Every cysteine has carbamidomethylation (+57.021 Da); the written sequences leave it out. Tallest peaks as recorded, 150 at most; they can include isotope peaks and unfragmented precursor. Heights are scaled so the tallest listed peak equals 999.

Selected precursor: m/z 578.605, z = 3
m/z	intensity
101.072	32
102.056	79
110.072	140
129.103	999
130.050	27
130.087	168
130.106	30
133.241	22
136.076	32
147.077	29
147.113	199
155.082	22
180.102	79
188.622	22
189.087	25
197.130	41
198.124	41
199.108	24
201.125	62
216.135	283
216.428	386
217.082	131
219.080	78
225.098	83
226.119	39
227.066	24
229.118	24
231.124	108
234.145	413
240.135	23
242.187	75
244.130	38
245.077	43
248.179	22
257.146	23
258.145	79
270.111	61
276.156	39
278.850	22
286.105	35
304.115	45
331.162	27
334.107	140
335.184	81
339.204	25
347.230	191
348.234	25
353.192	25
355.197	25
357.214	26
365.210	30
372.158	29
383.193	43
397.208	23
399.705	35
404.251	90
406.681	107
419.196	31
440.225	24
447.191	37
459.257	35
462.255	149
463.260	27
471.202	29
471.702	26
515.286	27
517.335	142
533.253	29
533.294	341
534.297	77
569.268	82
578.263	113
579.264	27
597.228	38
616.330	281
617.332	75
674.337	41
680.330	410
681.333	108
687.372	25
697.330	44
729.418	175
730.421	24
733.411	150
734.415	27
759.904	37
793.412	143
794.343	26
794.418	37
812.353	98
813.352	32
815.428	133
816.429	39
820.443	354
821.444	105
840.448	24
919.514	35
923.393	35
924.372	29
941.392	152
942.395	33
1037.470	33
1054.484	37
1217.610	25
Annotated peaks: [(147.113, "y1 +K"), (234.145, "y2 +S"), (347.230, "y3 +I"), (462.255, "y4 +D"), (533.294, "y5 +A"), (680.330, "y6 +M(ox)"), (793.412, "y7 +L"), (397.208, "y7++"), (216.135, "b2 +SK"), (353.192, "b3 +H"), (440.225, "b4 +S"), (569.268, "b5 +E"), (697.330, "b6 +Q"), (812.353, "b7 +D"), (406.681, "b7++"), (941.392, "b8 +E"), (471.202, "b8++"), (1054.484, "b9 +L"), (129.103, "y1-H2O"), (130.087, "y1-NH3"), (515.286, "y5-H2O"), (258.145, "y5-H2O++"), (616.330, "y6-CH4SO"), (729.418, "y7-CH4SO"), (365.210, "y7-CH4SO++"), (198.124, "b2-H2O"), (199.108, "b2-NH3"), (335.184, "b3-H2O"), (923.393, "b8-H2O"), (924.372, "b8-NH3"), (189.087, "internal SE-CO"), (201.125, "internal IS"), (217.082, "internal SE"), (219.080, "internal M(ox)A"), (225.098, "internal HS"), (227.066, "internal DE-H2O"), (229.118, "internal DI"), (245.077, "internal DE"), (334.107, "internal M(ox)AD"), (447.191, "internal LM(ox)AD"), (101.072, "Imm-Q"), (102.056, "Imm-E"), (110.072, "Imm-H"), (130.106, "y1-H2O 13C"), (348.234, "y3 13C"), (463.260, "y4 13C"), (471.702, "b8++ 13C"), (534.297, "y5 13C"), (617.332, "y6-CH4SO 13C"), (681.333, "y6 13C"), (730.421, "y7-CH4SO 13C"), (794.418, "y7 13C"), (813.352, "b7 13C"), (942.395, "b8 13C")]
Peptide candidates:
1. SKHSEQDELM(ox)ADISK, 99%
Calculated monoisotopic mass: 1732.7938 Da
Bonds covered: 13 of 14
Measured neutral mass: 1732.793 Da

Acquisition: Sample details: material: SDS-PAGE gel band of immunoprecipitate; treatment: immunoprecipitation with monoclonal antibody; extract: antibody pull-down, in-gel digest. Cleavage enzyme: trypsin. Frag. method: HCD.